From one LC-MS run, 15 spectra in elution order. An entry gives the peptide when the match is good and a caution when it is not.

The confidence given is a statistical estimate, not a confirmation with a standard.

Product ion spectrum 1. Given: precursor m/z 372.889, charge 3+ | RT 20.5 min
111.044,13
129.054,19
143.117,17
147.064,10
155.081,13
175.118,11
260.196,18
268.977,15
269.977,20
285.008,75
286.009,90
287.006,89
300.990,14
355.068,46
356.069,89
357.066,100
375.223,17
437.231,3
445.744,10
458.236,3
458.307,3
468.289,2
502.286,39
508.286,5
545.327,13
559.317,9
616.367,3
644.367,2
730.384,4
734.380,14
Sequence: ILRPEYAVR [90%]
Modifications: none
Calculated mass: 1115.6451 Da
Observed mass: 1115.645 Da
Identified fragments: {"y8++": 502.29, "y6": 734.38, "y1": 175.12, "y7++": 445.74, "y4": 508.29, "y7-NH3++": 437.23}

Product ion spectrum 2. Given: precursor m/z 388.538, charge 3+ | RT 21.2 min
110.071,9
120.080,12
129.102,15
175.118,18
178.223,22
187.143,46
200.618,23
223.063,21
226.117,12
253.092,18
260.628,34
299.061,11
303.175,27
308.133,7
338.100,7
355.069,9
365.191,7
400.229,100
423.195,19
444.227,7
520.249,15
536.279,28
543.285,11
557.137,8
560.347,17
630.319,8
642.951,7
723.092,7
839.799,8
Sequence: AVHDLPMPAGR [99%]
Modifications: none
Calculated mass: 1162.5917 Da
Organism: Mycolicibacterium smegmatis
Observed mass: 1162.592 Da
Identified fragments: {"y4": 400.23, "b5": 536.28, "y3": 303.18, "y4++": 200.62, "b4": 423.20, "internal-HD": 253.09, "y1": 175.12, "internal-PAG": 226.12, "imm. H": 110.07}

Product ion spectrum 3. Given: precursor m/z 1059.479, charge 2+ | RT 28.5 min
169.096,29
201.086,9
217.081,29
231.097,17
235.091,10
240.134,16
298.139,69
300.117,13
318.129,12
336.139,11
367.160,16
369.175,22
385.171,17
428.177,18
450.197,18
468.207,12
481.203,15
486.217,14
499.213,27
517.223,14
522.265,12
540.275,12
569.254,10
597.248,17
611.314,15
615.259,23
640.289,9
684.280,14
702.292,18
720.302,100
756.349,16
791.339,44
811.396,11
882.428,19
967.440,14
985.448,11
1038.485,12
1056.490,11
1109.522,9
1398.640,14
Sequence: AATSDAPAAGTAAAAEAPAESTES [90%]
Modifications: none
Calculated mass: 2116.9397 Da
Organism: Mycolicibacterium smegmatis
Observed mass: 2116.943 Da
Identified fragments: {"y7": 720.30, "internal-EAP": 298.14, "y8": 791.34, "internal-AP": 169.10, "y2-H2O": 217.08, "b6-H2O": 499.21, "internal-PAESTE": 615.26, "internal-AEAP": 369.18, "b5-H2O": 428.18, "y7-H2O": 702.29, "internal-PAES": 385.17, "internal-TE": 231.10, "b9": 756.35, "internal-APA": 240.13, "internal-PAEST": 486.22, "b12-H2O": 967.44, "b17": 1398.64, "b6": 517.22, "b13-H2O": 1038.49, "y3-H2O": 318.13, "b13": 1056.49, "y3": 336.14, "b12": 985.45, "y2": 235.09, "internal-AE": 201.09, "b14-H2O": 1109.52}

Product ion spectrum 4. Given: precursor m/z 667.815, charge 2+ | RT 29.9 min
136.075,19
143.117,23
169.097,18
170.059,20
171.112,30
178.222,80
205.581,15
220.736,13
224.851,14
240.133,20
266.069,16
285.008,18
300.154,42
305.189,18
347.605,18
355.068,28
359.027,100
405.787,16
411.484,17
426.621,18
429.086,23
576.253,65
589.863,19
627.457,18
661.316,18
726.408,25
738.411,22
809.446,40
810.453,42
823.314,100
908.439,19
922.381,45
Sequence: GLEIVSC(cam)PSC(cam)GR [90%]
Modifications: carbamidomethylation on C7 and carbamidomethylation on C10
Calculated mass: 1333.6119 Da
Organism: Mycolicibacterium smegmatis
Observed mass: 1333.615 Da
Identified fragments: {"y7": 823.31, "y5": 576.25, "y8": 922.38, "b3": 300.15, "b2": 171.11, "a2": 143.12}

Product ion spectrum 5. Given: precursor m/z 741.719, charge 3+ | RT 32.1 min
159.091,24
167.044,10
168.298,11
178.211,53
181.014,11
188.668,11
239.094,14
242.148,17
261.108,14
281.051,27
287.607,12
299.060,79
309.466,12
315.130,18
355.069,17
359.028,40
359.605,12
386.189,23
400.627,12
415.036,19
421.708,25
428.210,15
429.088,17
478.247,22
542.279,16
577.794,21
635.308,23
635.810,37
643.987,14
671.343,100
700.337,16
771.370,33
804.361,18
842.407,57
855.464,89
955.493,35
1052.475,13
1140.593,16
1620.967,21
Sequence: RSEQAQAALQADVIAPAEAQR [90%]
Modifications: none
Calculated mass: 2222.1404 Da
Organism: Mycolicibacterium smegmatis
Observed mass: 2222.135 Da
Identified fragments: {"y6": 671.34, "y8": 855.46, "b8": 842.41, "b9": 955.49, "b7": 771.37, "b8++": 421.71, "b12++": 635.31, "b7++": 386.19, "b9++": 478.25, "b11++": 577.79, "internal-QAD": 315.13, "internal-LQ": 242.15, "y11": 1140.59, "b6": 700.34, "b10++": 542.28, "internal-LQAD": 428.21}

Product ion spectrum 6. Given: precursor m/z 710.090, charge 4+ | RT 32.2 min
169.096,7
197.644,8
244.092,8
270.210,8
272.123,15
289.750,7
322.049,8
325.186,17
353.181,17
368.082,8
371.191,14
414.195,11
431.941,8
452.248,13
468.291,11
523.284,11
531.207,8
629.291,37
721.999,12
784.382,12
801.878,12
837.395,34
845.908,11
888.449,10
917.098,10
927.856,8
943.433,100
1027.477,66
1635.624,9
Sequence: EAAVVADQPAPDAGAARDAEADYDAHLK [90%]
Modifications: none
Calculated mass: 2836.3264 Da
Organism: Mycolicibacterium smegmatis
Observed mass: 2836.331 Da
Identified fragments: {"y18++": 943.43, "y20++": 1027.48, "y18+++": 629.29, "y16++": 837.40, "b4-H2O": 353.18, "b3": 272.12, "b4": 371.19, "b5-H2O": 452.25, "y15++": 801.88, "b8": 784.38, "b6-H2O": 523.28, "internal-VADQ": 414.20, "y4": 468.29, "internal-DQ": 244.09, "internal-PA": 169.10}

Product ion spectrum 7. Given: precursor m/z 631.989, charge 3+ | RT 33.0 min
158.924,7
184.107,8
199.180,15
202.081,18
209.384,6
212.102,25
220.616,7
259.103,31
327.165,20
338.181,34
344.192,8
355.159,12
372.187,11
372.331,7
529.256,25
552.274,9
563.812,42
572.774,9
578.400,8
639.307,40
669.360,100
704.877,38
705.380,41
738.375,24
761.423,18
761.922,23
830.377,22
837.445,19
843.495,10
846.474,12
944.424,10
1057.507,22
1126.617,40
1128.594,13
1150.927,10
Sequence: LIC(cam)RDGDVQVVSVDYR [90%]
Modifications: carbamidomethylation on C3
Calculated mass: 1892.9414 Da
Observed mass: 1892.945 Da
Identified fragments: {"y5": 639.31, "y2": 338.18, "b9++": 529.26, "y6": 738.38, "b7": 830.38, "b9": 1057.51, "y7": 837.45, "a2": 199.18, "y4": 552.27}

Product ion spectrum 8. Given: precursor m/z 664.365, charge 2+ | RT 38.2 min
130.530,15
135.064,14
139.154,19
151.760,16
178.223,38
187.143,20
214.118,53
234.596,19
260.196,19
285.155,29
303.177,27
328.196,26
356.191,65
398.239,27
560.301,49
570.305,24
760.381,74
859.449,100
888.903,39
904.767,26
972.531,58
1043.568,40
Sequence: AAAAALVEAGADAVK [90%]
Modifications: none
Calculated mass: 1326.7143 Da
Organism: Mycolicibacterium smegmatis
Observed mass: 1326.715 Da
Identified fragments: {"y9": 859.45, "y8": 760.38, "b5": 356.19, "y10": 972.53, "b3": 214.12, "y6": 560.30, "y11": 1043.57, "b4": 285.16, "a5": 328.20}

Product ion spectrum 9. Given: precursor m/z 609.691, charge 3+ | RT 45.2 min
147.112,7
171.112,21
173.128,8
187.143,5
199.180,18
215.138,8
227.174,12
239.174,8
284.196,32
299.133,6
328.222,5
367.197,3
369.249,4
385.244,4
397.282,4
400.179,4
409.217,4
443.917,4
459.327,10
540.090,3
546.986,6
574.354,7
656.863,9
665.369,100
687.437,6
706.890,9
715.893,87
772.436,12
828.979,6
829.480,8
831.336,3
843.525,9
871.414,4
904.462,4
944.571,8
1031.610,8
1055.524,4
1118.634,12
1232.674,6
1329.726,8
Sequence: GILITPNSSTGVLDAIKK [99%]
Modifications: none
Calculated mass: 1826.0513 Da
Organism: Mycolicibacterium smegmatis
Observed mass: 1826.051 Da
Identified fragments: {"y13++": 665.37, "y14++": 715.89, "b3": 284.20, "b2": 171.11, "internal-IL-CO": 199.18, "y15++": 772.44, "internal-IL": 227.17, "y11": 1118.63, "y4": 459.33, "y8": 843.53, "y14-H2O++": 706.89, "y16++ M+1": 829.48, "y13": 1329.73, "y9": 944.57, "y10": 1031.61, "internal-IT": 215.14, "y1": 147.11, "y5": 574.35, "y6": 687.44, "y16++": 828.98, "internal-PNS": 299.13, "y12": 1232.67, "internal-LIT": 328.22, "internal-IT-CO": 187.14, "y7-NH3++": 385.24, "internal-TPNS": 400.18, "b4": 397.28}

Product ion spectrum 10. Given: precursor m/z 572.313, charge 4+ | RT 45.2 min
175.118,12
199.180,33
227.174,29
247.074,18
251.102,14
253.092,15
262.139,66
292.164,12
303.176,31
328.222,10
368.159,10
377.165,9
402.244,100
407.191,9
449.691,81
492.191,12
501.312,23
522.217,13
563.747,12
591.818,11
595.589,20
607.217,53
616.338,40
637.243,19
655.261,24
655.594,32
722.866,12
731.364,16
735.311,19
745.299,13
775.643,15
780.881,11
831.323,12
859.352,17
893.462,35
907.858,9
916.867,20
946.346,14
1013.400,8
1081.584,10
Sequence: LLTPEKDGKVVLDFDDVVQR [90%]
Modifications: none
Calculated mass: 2285.2267 Da
Observed mass: 2285.223 Da
Identified fragments: {"y3": 402.24, "y5": 616.34, "b16++": 893.46, "a2": 199.18, "y2": 303.18, "b2": 227.17, "y4": 501.31, "y6": 731.36, "y1": 175.12, "b3": 328.22}

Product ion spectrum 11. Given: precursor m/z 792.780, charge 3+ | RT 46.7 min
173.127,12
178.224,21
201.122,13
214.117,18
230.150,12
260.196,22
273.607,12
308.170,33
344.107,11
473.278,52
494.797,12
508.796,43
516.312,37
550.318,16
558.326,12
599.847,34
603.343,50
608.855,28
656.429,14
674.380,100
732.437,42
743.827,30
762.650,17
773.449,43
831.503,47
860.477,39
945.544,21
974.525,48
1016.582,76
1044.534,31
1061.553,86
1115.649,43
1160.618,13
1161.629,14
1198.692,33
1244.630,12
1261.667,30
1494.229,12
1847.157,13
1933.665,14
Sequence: VAHPTLLVNAVTVSNSVASGAQIK [99%]
Modifications: none
Calculated mass: 2375.3173 Da
Organism: Mycolicibacterium smegmatis
Observed mass: 2375.318 Da
Identified fragments: {"y7": 674.38, "y11": 1061.55, "b10": 1016.58, "b9++": 473.28, "y6": 603.34, "y10": 974.53, "b8": 831.50, "y8": 773.45, "b11": 1115.65, "b10++": 508.80, "b7": 732.44, "y9": 860.48, "y5": 516.31, "b12-H2O++": 599.85, "b3": 308.17, "b12-H2O": 1198.69, "y11-NH3": 1044.53, "y13": 1261.67, "b12++": 608.86, "y2": 260.20, "b9": 945.54, "internal-VN": 214.12, "y12 M+1": 1161.63, "internal-VT": 201.12, "y12": 1160.62, "y13-NH3": 1244.63, "y4++": 230.15, "b11++": 558.33, "internal-VT-CO": 173.13}

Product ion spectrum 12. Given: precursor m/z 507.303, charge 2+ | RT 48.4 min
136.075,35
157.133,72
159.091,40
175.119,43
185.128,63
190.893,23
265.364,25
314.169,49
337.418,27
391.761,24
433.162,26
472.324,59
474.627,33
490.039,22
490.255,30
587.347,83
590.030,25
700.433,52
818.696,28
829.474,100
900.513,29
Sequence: LAELDALIR [99%]
Modifications: none
Calculated mass: 1012.5917 Da
Observed mass: 1012.591 Da
Identified fragments: {"y7": 829.47, "y5": 587.35, "a2": 157.13, "b2": 185.13, "y4": 472.32, "y6": 700.43, "b3": 314.17, "y1": 175.12, "y8": 900.51}

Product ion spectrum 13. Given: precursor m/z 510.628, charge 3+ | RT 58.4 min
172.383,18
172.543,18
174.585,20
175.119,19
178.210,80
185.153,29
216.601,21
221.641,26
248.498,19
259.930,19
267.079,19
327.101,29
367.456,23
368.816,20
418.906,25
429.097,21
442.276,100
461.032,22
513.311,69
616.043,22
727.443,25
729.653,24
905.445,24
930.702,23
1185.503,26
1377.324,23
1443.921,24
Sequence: IGAIEFATTIAPGLR [90%]
Modifications: none
Calculated mass: 1528.8613 Da
Organism: Mycolicibacterium smegmatis
Observed mass: 1528.862 Da
Identified fragments: {"y4": 442.28, "y5": 513.31, "y4++": 221.64, "y7": 727.44, "y1": 175.12}

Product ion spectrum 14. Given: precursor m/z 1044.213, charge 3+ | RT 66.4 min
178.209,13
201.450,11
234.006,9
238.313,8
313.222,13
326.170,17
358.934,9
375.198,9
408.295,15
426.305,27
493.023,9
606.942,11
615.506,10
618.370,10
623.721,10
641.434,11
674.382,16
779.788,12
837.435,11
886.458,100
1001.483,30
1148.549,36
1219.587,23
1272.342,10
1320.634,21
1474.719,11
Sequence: IAKIPLDIDTSLVSDGTATAFDPDSLVAER [90%]
Modifications: none
Calculated mass: 3129.6081 Da
Organism: Mycolicibacterium smegmatis
Observed mass: 3129.617 Da
Identified fragments: {"y8": 886.46, "y10": 1148.55, "y9": 1001.48, "b4": 426.31, "y11": 1219.59, "y12": 1320.63, "internal-PLD": 326.17, "y6": 674.38, "b4-H2O": 408.30, "b3": 313.22, "y14-H2O": 1474.72, "y3": 375.20}

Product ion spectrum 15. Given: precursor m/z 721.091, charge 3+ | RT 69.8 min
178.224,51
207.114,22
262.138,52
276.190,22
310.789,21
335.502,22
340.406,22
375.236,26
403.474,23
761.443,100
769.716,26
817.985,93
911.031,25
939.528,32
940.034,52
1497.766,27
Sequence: LGLGWLGGGLEALRIPAAVAAR [60%]
Observed mass: 2160.251 Da
Identified fragments: {"y16++": 761.44, "y17++": 817.99, "y19++ M+1": 940.03, "y19++": 939.53, "y18++": 911.03}

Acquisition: Source species: Mycolicibacterium smegmatis. Sample details: material: cells; genotype: wild type (untagged); time: stationary phase (24 h); medium: Middlebrook 7H9 with 0.2% glycerol and 0.05% Tween 80; extract: anti-FLAG immunoprecipitation eluate. enzyme=trypsin. Precursors were fragmented using HCD; instrument: Orbitrap Fusion Lumos.